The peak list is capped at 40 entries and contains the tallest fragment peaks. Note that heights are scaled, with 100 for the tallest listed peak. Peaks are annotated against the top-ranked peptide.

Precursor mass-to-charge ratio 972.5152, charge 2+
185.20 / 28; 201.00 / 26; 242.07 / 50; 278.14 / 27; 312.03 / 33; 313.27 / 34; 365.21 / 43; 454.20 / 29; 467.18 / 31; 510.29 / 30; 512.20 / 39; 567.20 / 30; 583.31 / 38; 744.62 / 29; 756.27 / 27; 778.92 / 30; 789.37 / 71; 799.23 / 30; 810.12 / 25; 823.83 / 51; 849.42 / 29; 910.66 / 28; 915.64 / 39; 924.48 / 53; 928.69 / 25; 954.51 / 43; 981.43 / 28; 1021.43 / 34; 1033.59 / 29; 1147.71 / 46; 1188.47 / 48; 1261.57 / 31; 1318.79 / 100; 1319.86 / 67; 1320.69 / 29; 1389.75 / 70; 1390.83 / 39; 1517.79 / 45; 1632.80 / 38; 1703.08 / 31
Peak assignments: 915.64 (y8) | 1147.71 (y10) | 1261.57 (y11) | 1318.79 (y12) | 1389.75 (y13) | 1517.79 (y14) | 1632.80 (y15) | 312.03 (b3) | 185.20 (a2) | 1319.86 (y12 M+1) | 1390.83 (y13 M+1)
Possible sequences:
  VLVDQAGNTMQEVVTAIR, probability 90%
Modified residues: none
Theoretical neutral mass: 1943.0146 Da
Mass error: +0.6 ppm
Share of listed intensity explained: 35%
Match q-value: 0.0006
Measured neutral mass: 1943.016 Da

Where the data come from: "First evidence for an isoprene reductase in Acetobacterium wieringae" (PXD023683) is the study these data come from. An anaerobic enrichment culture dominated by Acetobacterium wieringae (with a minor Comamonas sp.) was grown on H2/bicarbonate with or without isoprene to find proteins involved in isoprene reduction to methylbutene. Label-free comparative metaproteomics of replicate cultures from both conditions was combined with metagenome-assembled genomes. Sample conditions: organism: enrichment culture (Acetobacterium wieringae and Comamonas sp.); material: cells; medium: H2/bicarbonate minimal medium; treatment: no isoprene; time: 10 days. Proteolysis was carried out with trypsin. The measurements used Orbitrap Fusion Lumos as the mass spectrometer and HCD for fragmentation. Low-resolution MS/MS; allow 0.5 m/z on fragment masses.